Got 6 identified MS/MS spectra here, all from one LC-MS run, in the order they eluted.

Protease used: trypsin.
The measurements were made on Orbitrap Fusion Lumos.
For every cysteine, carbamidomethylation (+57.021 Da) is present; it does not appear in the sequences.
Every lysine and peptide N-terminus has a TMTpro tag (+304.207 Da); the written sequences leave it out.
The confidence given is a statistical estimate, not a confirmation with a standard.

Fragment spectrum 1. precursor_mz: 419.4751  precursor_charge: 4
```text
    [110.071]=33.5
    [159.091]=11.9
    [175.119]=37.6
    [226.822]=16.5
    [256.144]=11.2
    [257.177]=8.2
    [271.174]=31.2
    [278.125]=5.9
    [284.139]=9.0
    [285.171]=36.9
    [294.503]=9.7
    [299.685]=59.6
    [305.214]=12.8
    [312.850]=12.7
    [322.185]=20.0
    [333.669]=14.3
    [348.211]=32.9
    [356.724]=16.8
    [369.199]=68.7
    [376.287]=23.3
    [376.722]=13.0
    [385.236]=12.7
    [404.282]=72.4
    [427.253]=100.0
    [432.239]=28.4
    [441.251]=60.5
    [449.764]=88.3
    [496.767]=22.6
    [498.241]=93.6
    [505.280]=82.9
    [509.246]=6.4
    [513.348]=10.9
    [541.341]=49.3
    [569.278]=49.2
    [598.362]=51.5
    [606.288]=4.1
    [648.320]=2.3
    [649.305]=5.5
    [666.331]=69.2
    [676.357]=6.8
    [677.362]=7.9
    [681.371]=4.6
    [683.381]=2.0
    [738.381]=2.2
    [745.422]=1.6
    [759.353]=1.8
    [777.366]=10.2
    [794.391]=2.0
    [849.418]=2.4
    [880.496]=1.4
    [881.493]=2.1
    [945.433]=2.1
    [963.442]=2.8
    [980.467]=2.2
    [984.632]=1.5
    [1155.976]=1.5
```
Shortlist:
1. VHGPWQPAEGHR, very strong, 99%
Formula: C69[13C]7H112N22[15N]2O19; Calculated mass: 1673.8711 Da; Intensity explained: 70%; Neutral mass: 1673.871 Da
Fragment annotation: 110.071 [H immonium] | 159.091 [W immonium] | 175.119 [y1] | 256.144 [internal PW-CO] | 271.174 [b2²⁺] | 284.139 [internal PW] | 299.685 [b3²⁺] | 305.214 [tag ion] | 333.669 [y6²⁺] | 348.211 [b4²⁺] | 369.199 [y3] | 376.287 [a1] | 404.282 [b1] | 441.251 [b5²⁺] | 496.767 [b6-NH3²⁺] | 498.241 [y4] | 505.280 [b6²⁺] | 509.246 [internal PWQP] | 513.348 [a2] | 541.341 [b2] | 569.278 [y5] | 598.362 [b3] | 648.320 [y6-H2O] | 649.305 [y6-NH3] | 666.331 [y6] | 777.366 [y7-NH3] | 794.391 [y7] | 881.493 [b5] | 963.442 [y8-NH3] | 980.467 [y8]

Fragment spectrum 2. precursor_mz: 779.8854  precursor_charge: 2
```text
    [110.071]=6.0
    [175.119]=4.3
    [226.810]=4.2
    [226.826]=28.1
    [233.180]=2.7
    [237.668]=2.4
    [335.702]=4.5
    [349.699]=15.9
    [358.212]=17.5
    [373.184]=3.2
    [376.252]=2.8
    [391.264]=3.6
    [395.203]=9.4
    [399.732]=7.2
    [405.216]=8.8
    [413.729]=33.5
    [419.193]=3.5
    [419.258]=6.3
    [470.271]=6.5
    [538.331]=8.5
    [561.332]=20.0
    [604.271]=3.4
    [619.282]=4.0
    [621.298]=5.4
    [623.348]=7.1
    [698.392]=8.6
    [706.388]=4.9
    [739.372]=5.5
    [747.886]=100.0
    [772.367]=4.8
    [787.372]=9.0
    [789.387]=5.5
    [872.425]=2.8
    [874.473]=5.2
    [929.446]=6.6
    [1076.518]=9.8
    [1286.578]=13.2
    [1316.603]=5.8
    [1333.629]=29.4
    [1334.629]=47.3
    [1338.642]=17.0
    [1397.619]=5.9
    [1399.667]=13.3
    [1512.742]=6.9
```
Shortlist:
1. NFGM[Oxidation]PAPEGYR, strong, 90%
Formula: C63[13C]7H104N16[15N]2O20S; Calculated mass: 1557.7571 Da; Intensity explained: 36%; Neutral mass: 1557.756 Da
Fragment annotation: 175.119 [y1] | 391.264 [a1] | 395.203 [y3] | 419.258 [b1] | 538.331 [a2] | 604.271 [y5-NH3] | 621.298 [y5] | 623.348 [b3] | 706.388 [b4-CH4SO] | 747.886 [parent-CH4SO²⁺] | 772.367 [y7-NH3] | 789.387 [y7] | 872.425 [y8-CH4SO] | 874.473 [b6-CH4SO] | 929.446 [y9-CH4SO] | 1076.518 [y10-CH4SO]
Likely interfering peptide: AANHQIIGSSQMYATAQSR, charge 3, m/z 780.07; its peaks: 561.332 [b3] | 698.392 [b4] | 1286.578 [y12] | 1399.667 [y13] | 1512.742 [y14]

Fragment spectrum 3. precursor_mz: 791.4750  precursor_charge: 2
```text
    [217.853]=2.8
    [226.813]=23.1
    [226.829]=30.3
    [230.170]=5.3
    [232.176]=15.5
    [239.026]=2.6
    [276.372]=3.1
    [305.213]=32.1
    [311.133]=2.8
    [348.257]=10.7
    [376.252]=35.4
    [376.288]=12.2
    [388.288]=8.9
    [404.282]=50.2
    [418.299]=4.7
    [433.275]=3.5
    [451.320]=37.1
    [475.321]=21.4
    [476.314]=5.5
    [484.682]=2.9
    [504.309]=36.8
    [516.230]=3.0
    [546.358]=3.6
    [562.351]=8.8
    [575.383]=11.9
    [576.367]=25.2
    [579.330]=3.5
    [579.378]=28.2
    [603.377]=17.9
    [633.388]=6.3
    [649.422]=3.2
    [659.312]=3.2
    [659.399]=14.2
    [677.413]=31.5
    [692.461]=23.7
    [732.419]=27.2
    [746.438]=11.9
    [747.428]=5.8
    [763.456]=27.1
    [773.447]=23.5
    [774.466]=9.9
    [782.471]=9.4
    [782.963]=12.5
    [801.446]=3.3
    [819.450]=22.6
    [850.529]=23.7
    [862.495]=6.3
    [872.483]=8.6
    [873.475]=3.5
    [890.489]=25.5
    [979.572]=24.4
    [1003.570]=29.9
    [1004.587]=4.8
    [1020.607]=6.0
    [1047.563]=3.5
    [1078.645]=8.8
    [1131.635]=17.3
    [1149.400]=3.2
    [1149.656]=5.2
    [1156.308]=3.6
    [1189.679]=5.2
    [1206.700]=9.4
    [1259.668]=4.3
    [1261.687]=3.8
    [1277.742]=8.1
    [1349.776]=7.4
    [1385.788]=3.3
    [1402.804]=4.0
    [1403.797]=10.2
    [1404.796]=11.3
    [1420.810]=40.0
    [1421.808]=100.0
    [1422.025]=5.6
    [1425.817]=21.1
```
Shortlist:
1. AQVESALQK, very strong, 99%
Formula: C57[13C]14H122N14[15N]4O21; Calculated mass: 1580.9383 Da; Intensity explained: 44%; Neutral mass: 1580.935 Da
Fragment annotation: 305.213 [tag ion] | 348.257 [a1] | 376.252 [b1] | 451.320 [y1] | 476.314 [a2] | 504.309 [b2] | 562.351 [y2-NH3] | 575.383 [a3] | 579.378 [y2] | 603.377 [b3] | 692.461 [y3] | 732.419 [b4] | 782.471 [parent-H2O²⁺] | 782.963 [parent-NH3²⁺] | 801.446 [b5-H2O] | 819.450 [b5] | 850.529 [y5] | 862.495 [a6] | 872.483 [b6-H2O] | 890.489 [b6] | 979.572 [y6] | 1003.570 [b7] | 1078.645 [y7] | 1131.635 [b8] | 1189.679 [y8-NH3] | 1206.700 [y8]

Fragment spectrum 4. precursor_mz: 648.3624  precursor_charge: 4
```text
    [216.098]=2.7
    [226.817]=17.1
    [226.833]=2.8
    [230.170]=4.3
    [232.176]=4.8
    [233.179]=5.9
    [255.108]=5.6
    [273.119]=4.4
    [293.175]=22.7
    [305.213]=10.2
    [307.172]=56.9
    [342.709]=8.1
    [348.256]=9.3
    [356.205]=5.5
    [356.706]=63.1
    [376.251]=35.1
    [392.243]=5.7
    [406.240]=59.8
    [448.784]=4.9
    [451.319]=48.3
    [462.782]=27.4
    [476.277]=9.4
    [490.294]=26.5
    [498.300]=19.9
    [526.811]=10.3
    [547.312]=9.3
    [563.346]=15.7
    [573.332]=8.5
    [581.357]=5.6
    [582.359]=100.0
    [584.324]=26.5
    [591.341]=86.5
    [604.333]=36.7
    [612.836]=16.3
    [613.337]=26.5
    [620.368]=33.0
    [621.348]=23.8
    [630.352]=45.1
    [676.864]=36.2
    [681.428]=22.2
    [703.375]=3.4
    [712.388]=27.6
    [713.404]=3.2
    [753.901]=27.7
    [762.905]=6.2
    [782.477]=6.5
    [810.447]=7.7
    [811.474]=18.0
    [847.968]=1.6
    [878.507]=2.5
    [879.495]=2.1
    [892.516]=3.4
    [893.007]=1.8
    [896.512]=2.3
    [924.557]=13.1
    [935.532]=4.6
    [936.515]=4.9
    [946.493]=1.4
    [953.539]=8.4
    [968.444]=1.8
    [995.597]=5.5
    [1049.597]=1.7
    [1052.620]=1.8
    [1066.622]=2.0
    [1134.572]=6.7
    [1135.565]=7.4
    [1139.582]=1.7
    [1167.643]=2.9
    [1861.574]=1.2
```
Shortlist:
1. NGHVVIAGDGQATLGNTVMK, very strong, 99%
Formula: C99[13C]14H190N28[15N]4O34S; Calculated mass: 2589.4194 Da; Intensity explained: 61%; Neutral mass: 2589.420 Da
Fragment annotation: 216.098 [internal NT] | 255.108 [internal GNT-H2O] | 273.119 [internal GNT] | 305.213 [tag ion] | 307.172 [b3²⁺] | 356.706 [b4²⁺] | 406.240 [b5²⁺] | 451.319 [y1] | 462.782 [b6²⁺] | 476.277 [b2] | 498.300 [b7²⁺] | 526.811 [b8²⁺] | 582.359 [y2] | 584.324 [b9²⁺] | 612.836 [b10²⁺] | 613.337 [b3] | 676.864 [b11²⁺] | 681.428 [y3] | 703.375 [b12-H2O²⁺] | 712.388 [b12²⁺] | 753.901 [b13-H2O²⁺] | 762.905 [b13²⁺] | 782.477 [y4] | 810.447 [b14-H2O²⁺] | 811.474 [b5] | 878.507 [y5-H2O] | 879.495 [y5-NH3] | 896.512 [y5] | 924.557 [b6] | 935.532 [y6-H2O] | 936.515 [y6-NH3] | 946.493 [b17-H2O²⁺] | 953.539 [y6] | 995.597 [b7] | 1049.597 [y7-NH3] | 1052.620 [b8] | 1066.622 [y7] | 1167.643 [b9]

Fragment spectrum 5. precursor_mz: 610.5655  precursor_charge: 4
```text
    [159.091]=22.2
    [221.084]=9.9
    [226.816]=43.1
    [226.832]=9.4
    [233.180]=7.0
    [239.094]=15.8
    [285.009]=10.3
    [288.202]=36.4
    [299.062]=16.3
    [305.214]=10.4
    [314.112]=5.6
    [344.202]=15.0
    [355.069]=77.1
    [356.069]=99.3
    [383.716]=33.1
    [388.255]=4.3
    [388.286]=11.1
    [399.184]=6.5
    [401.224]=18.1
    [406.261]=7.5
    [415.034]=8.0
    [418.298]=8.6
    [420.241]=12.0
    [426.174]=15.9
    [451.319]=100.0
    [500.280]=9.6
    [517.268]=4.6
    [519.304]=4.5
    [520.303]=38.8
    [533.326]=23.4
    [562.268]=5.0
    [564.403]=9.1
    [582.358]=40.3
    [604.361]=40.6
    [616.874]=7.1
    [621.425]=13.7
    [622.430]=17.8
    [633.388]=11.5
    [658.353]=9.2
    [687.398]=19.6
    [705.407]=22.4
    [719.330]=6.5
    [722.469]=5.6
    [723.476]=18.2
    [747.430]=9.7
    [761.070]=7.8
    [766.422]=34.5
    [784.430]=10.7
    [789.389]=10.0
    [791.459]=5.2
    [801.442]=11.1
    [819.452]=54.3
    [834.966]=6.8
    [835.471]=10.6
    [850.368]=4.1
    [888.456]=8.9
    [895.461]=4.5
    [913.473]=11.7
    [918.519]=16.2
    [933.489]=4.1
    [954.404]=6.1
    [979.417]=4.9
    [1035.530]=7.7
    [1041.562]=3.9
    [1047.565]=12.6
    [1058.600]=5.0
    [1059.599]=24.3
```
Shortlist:
1. TNLNYQQTHFVMSAPDIR, strong, 90%
Formula: C101[13C]7H168N28[15N]2O32S; Calculated mass: 2438.2337 Da; Intensity explained: 13%; Neutral mass: 2438.233 Da
Fragment annotation: 288.202 [y2] | 305.214 [tag ion] | 406.261 [b1] | 500.280 [y4] | 520.303 [b2] | 633.388 [b3] | 658.353 [y6] | 747.430 [b4] | 789.389 [y7] | 888.456 [y8] | 1035.530 [y9]
Likely interfering peptide: DIATNVEWM[Oxidation]K, charge 3, m/z 611.00; its peaks: 451.319 [y1] | 533.326 [b2] | 604.361 [b3] | 705.407 [b4] | 784.430 [y3] | 819.452 [b5] | 913.473 [y4] | 918.519 [b6] | 1047.565 [b7]

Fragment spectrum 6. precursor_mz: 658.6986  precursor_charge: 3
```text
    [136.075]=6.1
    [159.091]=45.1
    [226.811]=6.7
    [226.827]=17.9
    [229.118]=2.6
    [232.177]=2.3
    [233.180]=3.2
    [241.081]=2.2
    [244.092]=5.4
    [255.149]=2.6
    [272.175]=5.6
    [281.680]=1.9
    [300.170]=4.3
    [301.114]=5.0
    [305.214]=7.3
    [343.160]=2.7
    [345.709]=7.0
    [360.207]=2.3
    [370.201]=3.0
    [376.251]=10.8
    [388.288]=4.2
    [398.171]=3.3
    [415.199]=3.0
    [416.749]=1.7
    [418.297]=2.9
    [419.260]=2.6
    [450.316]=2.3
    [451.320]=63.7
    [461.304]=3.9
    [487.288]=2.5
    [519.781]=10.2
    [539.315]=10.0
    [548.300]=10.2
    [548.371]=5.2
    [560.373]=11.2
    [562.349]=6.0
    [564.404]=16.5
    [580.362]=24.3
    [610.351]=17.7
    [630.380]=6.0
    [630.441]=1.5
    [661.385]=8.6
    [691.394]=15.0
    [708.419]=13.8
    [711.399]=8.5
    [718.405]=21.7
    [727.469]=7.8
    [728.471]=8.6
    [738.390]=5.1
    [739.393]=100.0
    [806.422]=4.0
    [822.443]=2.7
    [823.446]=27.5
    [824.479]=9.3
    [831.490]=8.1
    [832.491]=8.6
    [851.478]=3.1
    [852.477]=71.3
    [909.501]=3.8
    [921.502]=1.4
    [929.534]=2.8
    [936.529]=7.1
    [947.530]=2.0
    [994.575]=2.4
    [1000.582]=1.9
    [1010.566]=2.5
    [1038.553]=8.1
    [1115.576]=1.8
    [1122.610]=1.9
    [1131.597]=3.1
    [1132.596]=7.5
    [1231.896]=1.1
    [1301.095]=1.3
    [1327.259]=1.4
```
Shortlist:
1. AYAEIWLDQEK, very strong, 99%
Formula: C79[13C]14H142N16[15N]4O26; Calculated mass: 1973.0755 Da; Intensity explained: 67%; Neutral mass: 1973.074 Da
Fragment annotation: 136.075 [Y immonium] | 159.091 [W immonium] | 229.118 [internal LD] | 244.092 [internal DQ] | 272.175 [internal IW-CO] | 281.680 [y2-H2O²⁺] | 300.170 [internal IW] | 305.214 [tag ion] | 345.709 [y3-H2O²⁺] | 376.251 [b1] | 415.199 [internal WLD] | 451.320 [y1] | 539.315 [b2] | 562.349 [y2-H2O] | 580.362 [y2] | 610.351 [b3] | 691.394 [y3-NH3] | 708.419 [y3] | 711.399 [a4] | 739.393 [b4] | 806.422 [y4-NH3] | 823.446 [y4] | 824.479 [a5] | 852.477 [b5] | 936.529 [y5] | 1010.566 [a6] | 1038.553 [b6] | 1122.610 [y6]
Likely interfering peptide: NELGINADLYLK, charge 3, m/z 657.72; its peaks: 548.300 [b2] | 564.404 [y2] | 661.385 [b3] | 718.405 [b4] | 727.469 [y3] | 831.490 [b5] | 1131.597 [b8]